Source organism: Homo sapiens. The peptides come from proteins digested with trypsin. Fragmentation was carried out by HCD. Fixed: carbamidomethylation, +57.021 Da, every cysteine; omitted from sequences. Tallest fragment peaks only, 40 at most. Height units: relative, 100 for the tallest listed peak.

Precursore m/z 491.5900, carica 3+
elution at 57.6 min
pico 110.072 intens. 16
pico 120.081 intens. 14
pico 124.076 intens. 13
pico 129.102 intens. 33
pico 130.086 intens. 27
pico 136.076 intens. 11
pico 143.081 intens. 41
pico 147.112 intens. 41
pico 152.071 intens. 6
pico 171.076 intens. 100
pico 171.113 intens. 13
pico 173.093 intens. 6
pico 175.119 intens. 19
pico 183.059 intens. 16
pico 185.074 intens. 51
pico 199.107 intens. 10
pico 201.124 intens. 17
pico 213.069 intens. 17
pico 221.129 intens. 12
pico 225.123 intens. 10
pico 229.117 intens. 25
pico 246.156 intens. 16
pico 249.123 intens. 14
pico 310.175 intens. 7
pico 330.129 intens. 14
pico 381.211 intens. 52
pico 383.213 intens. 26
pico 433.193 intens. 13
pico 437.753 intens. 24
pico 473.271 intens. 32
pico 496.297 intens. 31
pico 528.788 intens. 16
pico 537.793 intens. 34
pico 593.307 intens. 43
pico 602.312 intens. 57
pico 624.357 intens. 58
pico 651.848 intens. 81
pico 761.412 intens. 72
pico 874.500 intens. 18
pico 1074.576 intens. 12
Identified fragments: {"175.119": "y1 +R", "246.156": "y2 +A", "383.213": "y3 +H", "496.297": "y4 +L", "624.357": "y5 +Q", "761.412": "y6 +H", "381.211": "y6²⁺", "874.500": "y7 +L", "437.753": "y7²⁺", "473.271": "y8²⁺ +A", "1074.576": "y9 +E", "537.793": "y9²⁺", "602.312": "y10²⁺ +E", "651.848": "y11²⁺ +V", "171.076": "b1 +(+42.01)-Q", "528.788": "y9-H2O²⁺", "593.307": "y10-H2O²⁺", "143.081": "a1", "201.124": "int(VE-CO)", "229.117": "int(VE)", "330.129": "int(EEA)", "110.072": "H immonium"}
Proposed sequence: (+42.01)-QVEEALHQLHAR - high
Mods: acetylation on the N-terminus
Monoisotopic mass: 1471.7532 Da
Error: -3.4 ppm
Intensity explained: 72%
Bond coverage: 11 of 11
Protein match: 26S proteasome non-ATPase regulatory subunit 9 (PSMD9, O00233)
Protein positions: 92-103
Taxon: Homo sapiens